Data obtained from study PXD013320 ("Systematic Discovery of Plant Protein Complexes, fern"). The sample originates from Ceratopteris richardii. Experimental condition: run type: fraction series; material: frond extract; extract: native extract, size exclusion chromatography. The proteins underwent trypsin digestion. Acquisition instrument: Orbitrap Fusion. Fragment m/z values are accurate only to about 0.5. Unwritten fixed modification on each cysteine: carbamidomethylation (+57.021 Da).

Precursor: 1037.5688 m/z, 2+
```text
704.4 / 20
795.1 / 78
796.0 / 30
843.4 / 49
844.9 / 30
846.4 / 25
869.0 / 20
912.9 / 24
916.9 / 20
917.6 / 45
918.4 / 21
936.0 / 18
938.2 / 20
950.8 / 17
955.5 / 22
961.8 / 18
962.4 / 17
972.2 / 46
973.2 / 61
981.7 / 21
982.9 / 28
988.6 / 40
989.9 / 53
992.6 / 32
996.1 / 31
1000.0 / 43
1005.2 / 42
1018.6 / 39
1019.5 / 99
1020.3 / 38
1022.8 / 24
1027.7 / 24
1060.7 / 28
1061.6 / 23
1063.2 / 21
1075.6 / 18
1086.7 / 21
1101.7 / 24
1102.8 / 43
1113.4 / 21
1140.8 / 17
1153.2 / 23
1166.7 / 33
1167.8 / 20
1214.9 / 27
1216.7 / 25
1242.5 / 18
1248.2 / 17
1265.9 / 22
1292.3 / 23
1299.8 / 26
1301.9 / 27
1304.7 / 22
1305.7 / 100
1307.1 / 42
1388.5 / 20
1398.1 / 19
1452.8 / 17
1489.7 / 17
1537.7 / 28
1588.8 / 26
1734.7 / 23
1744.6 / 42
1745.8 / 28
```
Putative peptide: M(ox)TILNAISLLAPVMGADVTK
How sure: highly likely, 90%
Monoisotopic mass: 2073.1214 Da
Matched intensity: 15%
Cleavages seen: 5 of 19
Protein: Phosphatase PP2A regulatory subunit A/Splicing factor 3B subunit 1-like HEAT repeat domain-containing protein (KP509_12G057300, A0A8T2TJB9)
Location: 510-529
Identified fragments:
b8-NH3	843.4
y9	917.6
y10	988.6
y13	1301.9
y12	1214.9
y11	1101.7
b9-H2O	955.5
b10	1086.7
y9 isotope	918.4
y7-NH3	704.4